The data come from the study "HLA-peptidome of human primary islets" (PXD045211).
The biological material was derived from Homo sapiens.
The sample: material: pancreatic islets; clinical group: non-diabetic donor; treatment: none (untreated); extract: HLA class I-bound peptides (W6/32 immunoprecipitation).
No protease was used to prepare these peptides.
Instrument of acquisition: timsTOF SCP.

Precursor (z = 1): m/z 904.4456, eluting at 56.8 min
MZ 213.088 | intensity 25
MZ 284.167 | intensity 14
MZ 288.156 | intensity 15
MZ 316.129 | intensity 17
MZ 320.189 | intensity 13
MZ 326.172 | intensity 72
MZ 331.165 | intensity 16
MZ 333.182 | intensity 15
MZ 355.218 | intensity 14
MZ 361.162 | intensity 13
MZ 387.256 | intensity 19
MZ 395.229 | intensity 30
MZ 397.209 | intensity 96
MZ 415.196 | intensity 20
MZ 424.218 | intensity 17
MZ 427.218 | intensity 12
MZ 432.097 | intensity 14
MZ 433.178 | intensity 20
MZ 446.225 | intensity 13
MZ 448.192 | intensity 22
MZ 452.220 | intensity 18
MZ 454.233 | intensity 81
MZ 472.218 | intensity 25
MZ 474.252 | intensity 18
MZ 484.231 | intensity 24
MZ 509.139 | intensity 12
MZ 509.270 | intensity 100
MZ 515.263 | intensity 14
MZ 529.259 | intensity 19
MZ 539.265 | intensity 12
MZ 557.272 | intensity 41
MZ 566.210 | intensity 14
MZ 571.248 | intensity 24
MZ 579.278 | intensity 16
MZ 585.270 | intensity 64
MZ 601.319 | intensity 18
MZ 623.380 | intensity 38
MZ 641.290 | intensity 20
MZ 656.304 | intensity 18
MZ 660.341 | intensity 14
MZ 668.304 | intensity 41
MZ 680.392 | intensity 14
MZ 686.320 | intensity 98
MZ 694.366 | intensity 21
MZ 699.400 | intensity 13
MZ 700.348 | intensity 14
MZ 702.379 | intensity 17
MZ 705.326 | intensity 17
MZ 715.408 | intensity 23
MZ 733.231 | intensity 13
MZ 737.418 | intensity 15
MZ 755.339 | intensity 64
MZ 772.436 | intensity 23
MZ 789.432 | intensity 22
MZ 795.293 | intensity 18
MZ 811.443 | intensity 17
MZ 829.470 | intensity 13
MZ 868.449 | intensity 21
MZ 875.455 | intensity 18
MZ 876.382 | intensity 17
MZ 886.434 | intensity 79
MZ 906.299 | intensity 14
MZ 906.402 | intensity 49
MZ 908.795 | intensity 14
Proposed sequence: DPLAGMTSL (prob. 0.99)
Calculated monoisotopic mass: 903.4372 Da | Share of listed intensity explained: 41% | Bonds covered: 7 of 8 | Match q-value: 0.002 | Residues the ladder does not order: S8-L9
Annotated peaks: b7 = 686.32, b4 = 397.21, b5 = 454.23, precursor-H2O = 886.43, b3 = 326.17, b8-H2O = 755.34, b6 = 585.27, b7-H2O = 668.30, a6 = 557.27, b2 = 213.09, y8 = 789.43, y6 = 579.28, y3 = 320.19